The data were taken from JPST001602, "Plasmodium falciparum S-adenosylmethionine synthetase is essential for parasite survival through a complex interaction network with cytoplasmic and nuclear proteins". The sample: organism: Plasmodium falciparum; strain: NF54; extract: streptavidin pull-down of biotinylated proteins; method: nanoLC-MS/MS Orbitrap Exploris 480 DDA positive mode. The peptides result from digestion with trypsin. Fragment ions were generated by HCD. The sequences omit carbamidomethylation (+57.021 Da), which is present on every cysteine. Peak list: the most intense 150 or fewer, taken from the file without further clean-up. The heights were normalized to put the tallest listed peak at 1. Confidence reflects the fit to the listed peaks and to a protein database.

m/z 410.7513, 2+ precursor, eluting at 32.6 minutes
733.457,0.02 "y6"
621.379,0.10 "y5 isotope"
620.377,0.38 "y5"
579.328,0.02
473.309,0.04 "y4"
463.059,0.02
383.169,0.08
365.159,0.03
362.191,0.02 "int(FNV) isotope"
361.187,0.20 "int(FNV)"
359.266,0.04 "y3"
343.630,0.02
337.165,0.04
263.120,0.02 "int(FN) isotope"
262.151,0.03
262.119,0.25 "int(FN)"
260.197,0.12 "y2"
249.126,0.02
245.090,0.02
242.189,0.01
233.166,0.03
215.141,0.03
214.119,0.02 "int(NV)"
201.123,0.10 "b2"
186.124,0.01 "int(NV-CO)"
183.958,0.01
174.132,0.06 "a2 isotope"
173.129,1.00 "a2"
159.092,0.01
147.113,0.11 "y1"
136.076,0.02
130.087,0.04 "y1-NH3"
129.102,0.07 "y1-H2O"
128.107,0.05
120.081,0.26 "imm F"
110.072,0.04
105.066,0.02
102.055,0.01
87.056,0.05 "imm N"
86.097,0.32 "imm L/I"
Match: SIFNVLK
ID confidence: confident, 99%
Mods: none
Monoisotopic mass: 819.4854 Da
Mass error: +3.2 ppm
Explained intensity: 86%
Backbone bonds with an ion: 6 of 6
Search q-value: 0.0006
Observed mass: 819.488 Da
Order taken from the database: none